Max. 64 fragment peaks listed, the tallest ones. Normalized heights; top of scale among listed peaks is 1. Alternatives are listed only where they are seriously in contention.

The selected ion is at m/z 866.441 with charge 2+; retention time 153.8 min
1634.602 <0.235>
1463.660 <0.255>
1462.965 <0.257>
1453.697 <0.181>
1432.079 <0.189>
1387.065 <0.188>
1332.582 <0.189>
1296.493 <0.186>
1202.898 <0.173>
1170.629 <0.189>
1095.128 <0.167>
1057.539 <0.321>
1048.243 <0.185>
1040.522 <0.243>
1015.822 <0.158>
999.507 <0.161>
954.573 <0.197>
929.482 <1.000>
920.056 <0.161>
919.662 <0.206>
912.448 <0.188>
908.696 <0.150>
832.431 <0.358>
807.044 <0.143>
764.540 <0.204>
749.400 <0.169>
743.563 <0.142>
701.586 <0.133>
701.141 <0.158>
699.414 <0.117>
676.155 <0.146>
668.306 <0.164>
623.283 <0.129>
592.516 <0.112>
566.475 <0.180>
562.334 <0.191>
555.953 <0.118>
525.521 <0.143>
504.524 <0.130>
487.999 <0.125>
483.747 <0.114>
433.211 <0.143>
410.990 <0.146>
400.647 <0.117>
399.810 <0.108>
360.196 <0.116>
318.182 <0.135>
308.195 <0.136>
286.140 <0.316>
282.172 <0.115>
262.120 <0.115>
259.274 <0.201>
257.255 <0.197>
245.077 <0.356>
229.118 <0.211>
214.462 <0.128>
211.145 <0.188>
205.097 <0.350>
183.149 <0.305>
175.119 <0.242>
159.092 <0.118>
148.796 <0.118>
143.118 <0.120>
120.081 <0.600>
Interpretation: FGLDEIQPPIFNGER (prob. 99%)
Modifications: none
Share of listed intensity explained: 33%
Precursor neutral mass: 1730.867 Da
Residues the ladder does not order: F1-G2, P9-E14
Peak identities:
1634.602 <0.235> (n/a)
1463.660 <0.255> (n/a)
1462.965 <0.257> (n/a)
1453.697 <0.181> (n/a)
1432.079 <0.189> (n/a)
1387.065 <0.188> (n/a)
1332.582 <0.189> (n/a)
1296.493 <0.186> (n/a)
1202.898 <0.173> (n/a)
1170.629 <0.189> (y10)
1095.128 <0.167> (n/a)
1057.539 <0.321> (y9)
1048.243 <0.185> (n/a)
1040.522 <0.243> (y9-NH3)
1015.822 <0.158> (n/a)
999.507 <0.161> (n/a)
954.573 <0.197> (n/a)
929.482 <1.000> (y8)
920.056 <0.161> (n/a)
919.662 <0.206> (n/a)
912.448 <0.188> (y8-NH3)
908.696 <0.150> (n/a)
832.431 <0.358> (y7)
807.044 <0.143> (n/a)
764.540 <0.204> (n/a)
749.400 <0.169> (n/a)
743.563 <0.142> (n/a)
701.586 <0.133> (n/a)
701.141 <0.158> (n/a)
699.414 <0.117> (n/a)
676.155 <0.146> (n/a)
668.306 <0.164> (n/a)
623.283 <0.129> (n/a)
592.516 <0.112> (n/a)
566.475 <0.180> (n/a)
562.334 <0.191> (n/a)
555.953 <0.118> (n/a)
525.521 <0.143> (n/a)
504.524 <0.130> (n/a)
487.999 <0.125> (n/a)
483.747 <0.114> (n/a)
433.211 <0.143> (b4)
410.990 <0.146> (n/a)
400.647 <0.117> (n/a)
399.810 <0.108> (n/a)
360.196 <0.116> (n/a)
318.182 <0.135> (b3)
308.195 <0.136> (internal-PPI)
286.140 <0.316> (internal-GLD)
282.172 <0.115> (n/a)
262.120 <0.115> (n/a)
259.274 <0.201> (n/a)
257.255 <0.197> (n/a)
245.077 <0.356> (n/a)
229.118 <0.211> (n/a)
214.462 <0.128> (n/a)
211.145 <0.188> (n/a)
205.097 <0.350> (b2)
183.149 <0.305> (n/a)
175.119 <0.242> (y1)
159.092 <0.118> (n/a)
148.796 <0.118> (n/a)
143.118 <0.120> (n/a)
120.081 <0.600> (immonium F)

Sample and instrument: Sample species: Mytilus galloprovincialis. The sample: run type: fraction series; material: hemocytes; tmt mix: 5 control and 5 Vibrio splendidus infected pools; fraction: high pH fraction 4. The sample was digested using trypsin. Spectra from LTQ Orbitrap Elite.